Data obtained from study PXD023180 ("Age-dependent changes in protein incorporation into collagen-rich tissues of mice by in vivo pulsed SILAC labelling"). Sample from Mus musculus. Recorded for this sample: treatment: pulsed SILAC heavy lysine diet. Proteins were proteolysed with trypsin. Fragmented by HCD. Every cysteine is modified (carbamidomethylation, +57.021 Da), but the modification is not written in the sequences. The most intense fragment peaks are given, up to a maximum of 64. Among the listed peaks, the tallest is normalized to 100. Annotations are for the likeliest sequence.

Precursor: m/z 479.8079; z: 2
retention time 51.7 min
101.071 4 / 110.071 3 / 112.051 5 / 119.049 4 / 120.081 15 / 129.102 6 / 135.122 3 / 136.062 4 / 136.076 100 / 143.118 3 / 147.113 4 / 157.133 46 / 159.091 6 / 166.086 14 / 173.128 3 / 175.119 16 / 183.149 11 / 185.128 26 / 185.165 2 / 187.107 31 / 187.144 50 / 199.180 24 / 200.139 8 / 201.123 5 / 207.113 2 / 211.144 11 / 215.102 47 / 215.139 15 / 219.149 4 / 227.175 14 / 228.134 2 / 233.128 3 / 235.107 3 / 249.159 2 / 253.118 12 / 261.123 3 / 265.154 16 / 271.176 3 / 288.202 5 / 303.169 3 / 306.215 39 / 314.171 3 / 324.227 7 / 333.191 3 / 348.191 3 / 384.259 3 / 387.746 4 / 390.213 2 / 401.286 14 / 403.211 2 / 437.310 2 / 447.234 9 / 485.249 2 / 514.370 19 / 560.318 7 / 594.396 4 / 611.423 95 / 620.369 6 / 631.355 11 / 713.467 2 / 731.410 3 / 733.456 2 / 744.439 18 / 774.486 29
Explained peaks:
mz,ion
175.119,y1 +R
288.202,y2 +I
401.286,y3 +L
514.370,y4 +L
611.423,y5 +P
306.215,y5^2
774.486,y6 +Y
387.746,y6^2
185.128,b2 +AL
348.191,b3 +Y
271.176,y2-17
384.259,y3-17
594.396,y5-17
157.133,a2
183.149,int PL-28
199.180,int LL-28
211.144,int PL
227.175,int LL
233.128,int YP-28
261.123,int YP
324.227,int PLL
437.310,int PLLI
136.076,immonium Y
Best candidate: ALYPLLIR (0.99)
PTMs: none; Formula: C47H79N11O10; Mass error: +0.1 ppm; Share of listed intensity explained: 58%; Bonds covered: 6 of 7; Protein: Ryanodine receptor 1 (Ryr1, E9PZQ0); Residues: 3408-3415; Precursor neutral mass: 957.601 Da; Specificity: one end was not made by the enzyme